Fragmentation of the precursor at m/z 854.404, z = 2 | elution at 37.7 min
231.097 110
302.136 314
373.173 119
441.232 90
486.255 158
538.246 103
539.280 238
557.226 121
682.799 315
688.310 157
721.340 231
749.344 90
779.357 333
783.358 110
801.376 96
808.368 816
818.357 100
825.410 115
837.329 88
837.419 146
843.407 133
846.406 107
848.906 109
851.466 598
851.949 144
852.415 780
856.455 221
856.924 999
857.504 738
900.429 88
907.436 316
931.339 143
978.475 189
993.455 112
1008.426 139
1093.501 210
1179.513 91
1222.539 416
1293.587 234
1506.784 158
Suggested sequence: TEALAEDAVSGSDLDSK
Chance of being right: 99%
Close rivals: -
Modifications: none | Matched intensity: 35% | Cleavages seen: 9 of 16 | Neutral mass: 1706.793 Da
Fragment matches: b2+ 231.097 | b3+ 302.136 | int DAVS 373.173 | b5+ 486.255 | y11-H2O++ 538.246 | y7+ 721.340 | b8-H2O+ 783.358 | y8+ 808.368 | b9+ 900.429 | y9+ 907.436 | y10+ 978.475 | y11+ 1093.501 | y12+ 1222.539 | y13+ 1293.587

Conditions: Origin (species): Arabidopsis thaliana. Experimental condition: extract: IgG bead affinity purification, in-gel tryptic digest. Enzyme used for proteolysis: trypsin. MS instrument: maXis.